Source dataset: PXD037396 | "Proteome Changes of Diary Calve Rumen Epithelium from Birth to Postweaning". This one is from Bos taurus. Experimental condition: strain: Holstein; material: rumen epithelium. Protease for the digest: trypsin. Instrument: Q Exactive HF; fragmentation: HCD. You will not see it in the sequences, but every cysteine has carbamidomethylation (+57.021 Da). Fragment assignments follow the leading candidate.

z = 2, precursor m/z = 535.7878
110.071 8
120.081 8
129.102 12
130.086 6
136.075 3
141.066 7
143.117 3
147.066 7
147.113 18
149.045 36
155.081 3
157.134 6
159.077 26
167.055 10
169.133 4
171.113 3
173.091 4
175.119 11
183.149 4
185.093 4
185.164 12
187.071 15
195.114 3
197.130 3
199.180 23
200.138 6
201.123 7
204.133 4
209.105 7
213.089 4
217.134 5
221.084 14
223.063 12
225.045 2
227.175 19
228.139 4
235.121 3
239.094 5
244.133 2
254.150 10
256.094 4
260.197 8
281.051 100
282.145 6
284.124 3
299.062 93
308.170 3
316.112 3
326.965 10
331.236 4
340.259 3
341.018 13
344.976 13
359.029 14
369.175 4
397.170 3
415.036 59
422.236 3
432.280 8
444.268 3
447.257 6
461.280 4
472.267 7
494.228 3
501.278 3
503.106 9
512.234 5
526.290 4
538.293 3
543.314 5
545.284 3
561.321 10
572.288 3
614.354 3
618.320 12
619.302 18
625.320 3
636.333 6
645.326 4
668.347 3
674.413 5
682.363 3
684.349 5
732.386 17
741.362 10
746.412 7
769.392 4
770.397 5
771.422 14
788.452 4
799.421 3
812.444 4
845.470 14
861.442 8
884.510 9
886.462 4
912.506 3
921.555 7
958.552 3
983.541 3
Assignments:
  159.08 a2
  147.11 y1
  187.07 b2
  771.42 y7
  129.10 y1-H2O
  561.32 y5
  884.51 y8
  432.28 y4
  260.20 y2
  282.15 b3-H2O
  130.09 y1-NH3
  674.41 y6
  543.31 y5-H2O
  331.24 y3
  369.18 a4
  397.17 b4
Call: DALN[Ammonia-loss]IETAIK 40% / something unlisted 60%
Neutral mass: 1069.561 Da